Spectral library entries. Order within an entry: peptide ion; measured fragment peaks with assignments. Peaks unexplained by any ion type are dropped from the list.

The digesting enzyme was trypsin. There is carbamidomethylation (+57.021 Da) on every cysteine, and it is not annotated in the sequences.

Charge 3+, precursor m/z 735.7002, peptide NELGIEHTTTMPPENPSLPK
```text
102.055 -- 7 = imm(E)
104.053 -- 12 = imm(M)
110.072 -- 3 = imm(H)
129.102 -- 7 = y1-H2O
147.113 -- 5 = y1
216.098 -- 34 = a2
226.082 -- 18 = b2-H2O
226.155 -- 9 = y2-H2O
227.066 -- 2 = b2-NH3
239.114 -- 2 = int. HT
244.093 -- 45 = b2
244.165 -- 54 = y2
267.109 -- 4 = int. EH
324.155 -- 5 = int. PPE
339.165 -- 2 = b3-H2O
340.150 -- 1 = b3-NH3
341.146 -- 8 = int. PEN
357.176 -- 17 = b3
357.249 -- 2 = y3
414.199 -- 4 = b4
437.214 -- 2 = int. GIEH
438.197 -- 14 = int. PPEN
441.239 -- 12 = y8++
480.761 -- 2 = y9-H2O++
489.766 -- 100 = y9++
539.762 -- 3 = b10-H2O++
541.333 -- 18 = y5
622.283 -- 8 = int. PPENPS
638.311 -- 10 = b6-H2O
655.379 -- 8 = y6
766.390 -- 2 = y14-H2O++
766.881 -- 2 = y14-NH3++
775.384 -- 1 = y14++
784.420 -- 6 = y7
793.384 -- 6 = b7
881.471 -- 48 = y8
894.434 -- 7 = b8
924.965 -- 2 = y17++
972.999 -- 3 = y18-NH3++
977.467 -- 4 = b9-H2O
978.525 -- 92 = y9
981.505 -- 3 = y18++
995.481 -- 4 = b9
1078.516 -- 21 = b10-H2O
1096.523 -- 14 = b10
1109.565 -- 8 = y10
1199.577 -- 2 = a11
1209.554 -- 17 = b11-H2O
1227.564 -- 13 = b11
1311.658 -- 5 = y12
1412.712 -- 5 = y13
```
Reliability: confident

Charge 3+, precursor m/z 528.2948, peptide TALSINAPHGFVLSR
```text
110.071 -- 41 = imm(H)
120.081 -- 88 = imm(F)
145.097 -- 100 = a2
158.092 -- 17 = y1-NH3
173.092 -- 64 = b2
175.119 -- 41 = y1
315.166 -- 29 = int. SIN
355.197 -- 6 = b4-H2O
386.203 -- 6 = int. SINA
408.229 -- 21 = y7++
447.750 -- 17 = y8-H2O++
456.754 -- 40 = y8++
492.276 -- 6 = y9++
549.295 -- 20 = y10++
605.836 -- 8 = y11++
621.368 -- 16 = y5
649.353 -- 16 = y12++
649.855 -- 23 = y12++ M+1
678.393 -- 42 = y6
705.894 -- 9 = y13++
815.446 -- 7 = y7
912.502 -- 100 = y8
983.541 -- 30 = y9
1097.583 -- 23 = y10
```
Reliability: confident

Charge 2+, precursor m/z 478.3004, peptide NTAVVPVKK
```text
129.102 -- 80 = y1-H2O
130.086 -- 21 = y1-NH3
143.118 -- 5 = int. AV-CO
145.097 -- 7 = int. TA-CO
147.113 -- 23 = y1
155.081 -- 3 = int. TA-H2O
169.133 -- 6 = int. VP-CO
171.113 -- 6 = int. AV
173.092 -- 4 = int. TA
188.103 -- 43 = a2
197.128 -- 20 = int. VP
198.087 -- 11 = b2-H2O
199.071 -- 5 = b2-NH3
216.097 -- 68 = b2
257.196 -- 9 = y2-H2O
259.140 -- 3 = a3
269.124 -- 17 = b3-H2O
270.108 -- 13 = b3-NH3
275.207 -- 31 = y2
287.135 -- 18 = b3
296.196 -- 3 = int. VVP
325.223 -- 34 = int. PVK
386.202 -- 5 = b4
424.290 -- 5 = int. VPVK
453.317 -- 6 = y4-H2O
469.294 -- 4 = precursor-H2O++
471.328 -- 100 = y4
570.396 -- 44 = y5
669.464 -- 37 = y6
740.501 -- 58 = y7
```
Reliability: confident

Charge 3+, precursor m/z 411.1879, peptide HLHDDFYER
```text
102.055 -- 8 = imm(E)
110.072 -- 62 = imm(H)
120.081 -- 100 = imm(F)
136.076 -- 88 = imm(Y)
158.092 -- 7 = y1-NH3
175.119 -- 71 = y1
194.608 -- 40 = b3++
223.155 -- 18 = a2
251.150 -- 30 = b2
252.122 -- 40 = b4++
287.134 -- 5 = y2-NH3
300.630 -- 7 = b5-H2O++
304.161 -- 33 = y2
309.635 -- 79 = b5++
368.120 -- 8 = int. HDD
370.198 -- 43 = b3-H2O
449.214 -- 5 = y3-H2O
450.199 -- 5 = y3-NH3
467.224 -- 73 = y3
491.207 -- 6 = y7++
614.294 -- 40 = y4
618.260 -- 6 = b5
729.318 -- 18 = y5
765.331 -- 5 = b6
844.348 -- 9 = y6
```
Reliability: confident